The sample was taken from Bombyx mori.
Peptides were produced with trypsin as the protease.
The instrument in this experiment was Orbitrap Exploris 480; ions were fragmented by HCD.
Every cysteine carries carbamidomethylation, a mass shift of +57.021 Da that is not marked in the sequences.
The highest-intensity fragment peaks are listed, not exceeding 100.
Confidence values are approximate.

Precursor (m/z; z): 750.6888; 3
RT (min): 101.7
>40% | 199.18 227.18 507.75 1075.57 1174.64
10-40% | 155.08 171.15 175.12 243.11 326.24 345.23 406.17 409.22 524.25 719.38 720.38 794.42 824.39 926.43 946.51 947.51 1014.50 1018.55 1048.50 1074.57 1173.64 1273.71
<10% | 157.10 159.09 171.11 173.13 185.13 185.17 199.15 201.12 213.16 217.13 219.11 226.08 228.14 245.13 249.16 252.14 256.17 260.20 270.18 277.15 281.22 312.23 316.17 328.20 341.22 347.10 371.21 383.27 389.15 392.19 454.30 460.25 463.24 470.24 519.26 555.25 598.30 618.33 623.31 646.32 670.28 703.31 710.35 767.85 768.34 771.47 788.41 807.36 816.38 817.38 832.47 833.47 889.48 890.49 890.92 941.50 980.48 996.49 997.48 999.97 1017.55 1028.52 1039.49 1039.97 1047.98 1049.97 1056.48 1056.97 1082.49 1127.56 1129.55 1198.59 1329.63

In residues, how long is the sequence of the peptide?
The peptide has 20 residues.

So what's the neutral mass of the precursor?
Result 2249.045 Da; calc: (m/z − 1.00728) × 3.

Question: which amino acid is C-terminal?
Arginine [R].

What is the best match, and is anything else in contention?
1. GPPFAFVEFEDPRDADDAVR (prob. 0.99)

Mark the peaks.
507.75	y9 2+
1048.50	y18 2+
155.08	b2
175.12	y1
1014.50	y9
345.23	y3
926.43	y16 2+
890.92	y15 2+
460.25	y4
999.97	y17 2+
817.38	y14 2+
252.14	b3
670.28	int. PRDADD
997.48	y9-NH3
316.17	int. PFA
470.24	b5
555.25	int. PRDAD
646.32	y6
996.49	y9-H2O
767.85	y13 2+
463.24	int. PFAF
1039.49	y18-H2O 2+
328.20	y3-NH3
1039.97	y18-NH3 2+

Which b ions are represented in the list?
b2, b3 and b5.

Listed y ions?
y1, y3, y4, y6, y9, y13, y14, y15, y16, y17 and y18.